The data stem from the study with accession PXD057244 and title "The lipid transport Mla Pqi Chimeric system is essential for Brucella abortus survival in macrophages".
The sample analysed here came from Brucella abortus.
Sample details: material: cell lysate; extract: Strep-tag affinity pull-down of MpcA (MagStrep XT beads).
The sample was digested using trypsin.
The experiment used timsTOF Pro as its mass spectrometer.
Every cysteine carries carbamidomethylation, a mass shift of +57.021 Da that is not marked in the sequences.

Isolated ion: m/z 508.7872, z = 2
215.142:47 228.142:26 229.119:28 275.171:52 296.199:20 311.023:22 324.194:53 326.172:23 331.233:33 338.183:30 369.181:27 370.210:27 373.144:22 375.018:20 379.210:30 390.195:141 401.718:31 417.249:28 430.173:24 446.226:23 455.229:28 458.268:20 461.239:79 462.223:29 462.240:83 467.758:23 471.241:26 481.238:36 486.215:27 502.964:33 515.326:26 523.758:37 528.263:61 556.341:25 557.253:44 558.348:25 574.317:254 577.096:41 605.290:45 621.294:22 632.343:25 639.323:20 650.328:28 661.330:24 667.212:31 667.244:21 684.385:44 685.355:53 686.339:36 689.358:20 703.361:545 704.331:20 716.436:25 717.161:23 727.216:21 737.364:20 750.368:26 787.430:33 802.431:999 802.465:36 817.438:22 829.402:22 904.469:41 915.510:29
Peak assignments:
m/z 275.171: y3
m/z 390.195: y4
m/z 461.239: y5
m/z 574.317: y6
m/z 703.361: y7
m/z 802.431: y8
m/z 401.718: y8²⁺
m/z 915.510: y9
m/z 458.268: y9²⁺
m/z 215.142: b2
m/z 556.341: b5
m/z 685.355: y7-H2O
m/z 686.339: y7-NH3
m/z 296.199: b3-H2O
m/z 229.119: int VE
Best hit: TLVELADGAK
Conf.: 99%
Other possibilities: none
PTMs: none
Molecular formula: C44H77N11O16
Bonds covered: 7 of 9
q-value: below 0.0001
From protein: Glutamate--tRNA ligase 2 (gltX2, Q57CZ2)
Location: 364-373
Protein's organism: Brucella abortus